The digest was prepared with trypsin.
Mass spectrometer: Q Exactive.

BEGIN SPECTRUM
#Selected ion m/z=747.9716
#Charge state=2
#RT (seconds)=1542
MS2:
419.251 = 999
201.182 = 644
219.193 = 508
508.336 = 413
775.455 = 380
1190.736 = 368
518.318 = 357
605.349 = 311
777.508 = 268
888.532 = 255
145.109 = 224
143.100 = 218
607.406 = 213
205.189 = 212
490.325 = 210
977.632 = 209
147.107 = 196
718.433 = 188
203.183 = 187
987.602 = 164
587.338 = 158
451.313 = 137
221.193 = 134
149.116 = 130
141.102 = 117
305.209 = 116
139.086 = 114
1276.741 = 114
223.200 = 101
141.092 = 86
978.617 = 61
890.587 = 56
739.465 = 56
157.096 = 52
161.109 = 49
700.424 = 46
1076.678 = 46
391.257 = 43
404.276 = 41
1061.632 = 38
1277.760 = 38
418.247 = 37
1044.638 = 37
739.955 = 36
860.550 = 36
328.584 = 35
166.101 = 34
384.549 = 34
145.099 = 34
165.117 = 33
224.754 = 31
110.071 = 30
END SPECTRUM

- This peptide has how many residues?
  It contains 9 residues.

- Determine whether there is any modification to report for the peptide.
  Yes. Modification list: an iTRAQ 8-plex tag on the N-terminus and an iTRAQ 8-plex tag on K9.

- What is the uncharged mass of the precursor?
  Subtract 1.00728 from the m/z and multiply the result by 2: 1493.929 Da.

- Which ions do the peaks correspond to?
  419.251: b1; 508.336: y2; 775.455: b5; 518.318: b2; 605.349: b3; 777.508: y5; 888.532: b6; 607.406: y3; 490.325: a2; 977.632: y7; 718.433: b4; 987.602: b7; 587.338: b3-H2O; 451.313: y1; 305.209: whole tag; 890.587: y6; 739.465: parent-NH3 2+; 157.096: int(VG); 700.424: b4-H2O; 1076.678: y8; 391.257: a1; 1044.638: b8

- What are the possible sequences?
  1. [+304.2054]-NVSIGIVGK[+304.2054] (0.99)

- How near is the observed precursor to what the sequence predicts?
  theoretical_mz=747.9768; error=-7.0 ppm.